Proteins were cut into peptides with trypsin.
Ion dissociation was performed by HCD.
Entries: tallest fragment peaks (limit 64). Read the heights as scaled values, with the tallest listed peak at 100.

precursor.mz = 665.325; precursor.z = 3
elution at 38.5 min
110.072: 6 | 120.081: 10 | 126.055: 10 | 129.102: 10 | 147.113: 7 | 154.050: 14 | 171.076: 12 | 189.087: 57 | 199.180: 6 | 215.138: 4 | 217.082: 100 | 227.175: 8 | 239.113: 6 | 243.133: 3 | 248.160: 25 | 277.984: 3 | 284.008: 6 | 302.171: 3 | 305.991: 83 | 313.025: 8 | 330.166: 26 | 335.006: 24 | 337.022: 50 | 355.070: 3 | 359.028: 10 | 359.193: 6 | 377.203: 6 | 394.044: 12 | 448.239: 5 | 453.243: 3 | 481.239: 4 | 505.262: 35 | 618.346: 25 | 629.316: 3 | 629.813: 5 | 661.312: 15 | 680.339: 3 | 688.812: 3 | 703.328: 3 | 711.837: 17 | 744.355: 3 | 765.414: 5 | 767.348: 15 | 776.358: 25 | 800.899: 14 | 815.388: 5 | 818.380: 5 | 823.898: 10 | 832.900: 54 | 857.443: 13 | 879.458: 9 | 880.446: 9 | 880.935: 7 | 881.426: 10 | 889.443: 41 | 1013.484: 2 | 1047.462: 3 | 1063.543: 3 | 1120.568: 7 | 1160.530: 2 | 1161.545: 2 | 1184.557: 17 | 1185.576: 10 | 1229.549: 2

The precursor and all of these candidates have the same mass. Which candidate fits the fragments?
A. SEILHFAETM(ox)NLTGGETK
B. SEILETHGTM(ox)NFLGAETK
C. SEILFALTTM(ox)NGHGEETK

B, that is, SEILETHGTM(ox)NFLGAETK.

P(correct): 0.99
Matched peaks:
- 217.082: b2
- 189.087: a2
- 832.900: y15 2+
- 889.443: y16 2+
- 505.262: y5
- 330.166: b3
- 776.358: y14 2+
- 248.160: y2
- 618.346: y6
- 711.837: y13 2+
- 1184.557: y11
- 661.312: y12 2+
- 767.348: y14-H2O 2+
- 800.899: y15-CH4SO 2+
- 857.443: y16-CH4SO 2+
- 823.898: y15-H2O 2+
- 120.081: immonium F
- 129.102: y1-H2O
- 879.458: y8
- 227.175: internal-IL
- 147.113: y1
- 880.935: y16-NH3 2+
- 1120.568: y11-CH4SO
- 239.113: internal-TH
- 199.180: internal-IL-CO
- 110.072: immonium H
- 359.193: y3-H2O
- 377.203: y3
- 448.239: y4
- 765.414: y7
- 481.239: internal-LETH
- 215.138: internal-EI-CO
- 243.133: internal-EI
- 703.328: y13-NH3 2+
- 688.812: b12 2+
- 302.171: a3
- 629.316: y12-CH4SO 2+
- 744.355: y14-CH4SO 2+
- 1063.543: y10-CH4SO
- 1229.549: b11